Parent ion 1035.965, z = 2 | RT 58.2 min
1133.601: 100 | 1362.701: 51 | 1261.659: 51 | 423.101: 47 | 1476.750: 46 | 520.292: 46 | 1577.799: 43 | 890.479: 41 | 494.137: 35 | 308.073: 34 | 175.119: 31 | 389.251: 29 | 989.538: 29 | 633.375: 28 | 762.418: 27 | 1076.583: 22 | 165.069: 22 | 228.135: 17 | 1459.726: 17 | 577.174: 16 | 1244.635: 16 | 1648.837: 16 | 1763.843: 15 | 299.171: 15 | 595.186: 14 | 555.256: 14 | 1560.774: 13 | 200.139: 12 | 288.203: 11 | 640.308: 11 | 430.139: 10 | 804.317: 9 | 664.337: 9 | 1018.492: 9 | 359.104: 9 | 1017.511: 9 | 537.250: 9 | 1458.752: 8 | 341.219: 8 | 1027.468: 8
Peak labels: 1133.601 (y10), 1362.701 (y12), 1261.659 (y11), 423.101 (b3), 1476.750 (y13), 520.292 (y4), 1577.799 (y14), 890.479 (y7), 494.137 (b4), 175.119 (y1), 389.251 (y3), 989.538 (y8), 633.375 (y5), 762.418 (y6), 1076.583 (y9), 228.135 (int VQ), 1459.726 (y13-NH3), 577.174 (b5-H2O), 1244.635 (y11-NH3), 1648.837 (y15), 595.186 (b5), 1560.774 (y14-NH3), 200.139 (int VQ-CO), 288.203 (y2), 430.139 (b4-CH4SO), 359.104 (b3-CH4SO)
Assignment: M[+15.9949]C[+58.0055]NATNTQGSVQEIMTLR
Conf.: probable, 90%
Neutral mass: 2069.915 Da

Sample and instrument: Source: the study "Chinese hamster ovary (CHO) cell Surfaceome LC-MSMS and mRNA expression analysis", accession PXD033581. Sample organism: Cricetulus griseus. Recorded for this sample: strain: CHO cells; material: cells; extract: cell surface capture N-glycopeptides (biotin hydrazide, streptavidin, PNGaseF release). Digest: trypsin. Acquisition instrument: Q Exactive HF-X.